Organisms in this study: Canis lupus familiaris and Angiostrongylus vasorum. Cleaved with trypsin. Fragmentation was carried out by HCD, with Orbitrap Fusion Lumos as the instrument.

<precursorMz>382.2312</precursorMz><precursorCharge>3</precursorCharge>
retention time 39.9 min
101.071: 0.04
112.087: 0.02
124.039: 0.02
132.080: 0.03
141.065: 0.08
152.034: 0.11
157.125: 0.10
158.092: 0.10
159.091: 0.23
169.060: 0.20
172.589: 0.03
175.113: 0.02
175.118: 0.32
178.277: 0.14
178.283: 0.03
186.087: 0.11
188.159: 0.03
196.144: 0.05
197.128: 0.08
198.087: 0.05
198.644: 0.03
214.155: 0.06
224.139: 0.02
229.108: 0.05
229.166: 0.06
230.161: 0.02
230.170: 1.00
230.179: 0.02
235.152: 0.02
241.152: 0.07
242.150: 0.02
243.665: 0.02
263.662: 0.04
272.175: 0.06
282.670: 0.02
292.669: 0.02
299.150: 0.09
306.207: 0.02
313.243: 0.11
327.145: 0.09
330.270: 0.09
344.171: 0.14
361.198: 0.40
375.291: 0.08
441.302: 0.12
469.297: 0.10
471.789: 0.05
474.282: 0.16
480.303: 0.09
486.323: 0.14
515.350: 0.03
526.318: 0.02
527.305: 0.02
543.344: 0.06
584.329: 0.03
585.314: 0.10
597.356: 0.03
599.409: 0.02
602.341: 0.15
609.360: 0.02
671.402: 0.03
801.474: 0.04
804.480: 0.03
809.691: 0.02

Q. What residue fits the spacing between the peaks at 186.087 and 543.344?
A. Peak-to-peak difference 357.257; matches lysine (K) with a TMT 6/10/11-plex tag, residue mass 357.258.

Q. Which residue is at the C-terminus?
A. It is arginine (R).

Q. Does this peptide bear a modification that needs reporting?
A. Yep: a TMT 6/10/11-plex tag on K3.

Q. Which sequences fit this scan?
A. GQK(tmt)QIWR (secure, 99%)

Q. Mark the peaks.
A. [(175.118, "y1"), (361.198, "y2"), (474.282, "y3"), (602.341, "y4"), (480.303, "y5(2+)"), (186.087, "b2"), (543.344, "b3"), (272.175, "b3(2+)"), (671.402, "b4"), (344.171, "y2-NH3"), (172.589, "y2-NH3(2+)"), (584.329, "y4-H2O"), (585.314, "y4-NH3"), (471.789, "y5-NH3(2+)"), (169.060, "b2-NH3"), (526.318, "b3-NH3"), (263.662, "b3-NH3(2+)"), (158.092, "a2"), (515.350, "a3"), (214.155, "QI-CO internal"), (242.150, "QI internal"), (486.323, "QK(tmt) internal"), (599.409, "K(tmt)QI internal"), (101.071, "immonium Q"), (112.087, "immonium R-NH3"), (159.091, "immonium W"), (230.170, "tag ion")]

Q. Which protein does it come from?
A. Gelsolin (GSN, Q3SX14, Bos taurus), residues 394 to 400; it is shared, with other genes numbering 1.

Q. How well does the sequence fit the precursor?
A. The error is +0.2 ppm relative to the theoretical m/z of 382.2311.

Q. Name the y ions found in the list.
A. y1, y2, y3, y4 and y5.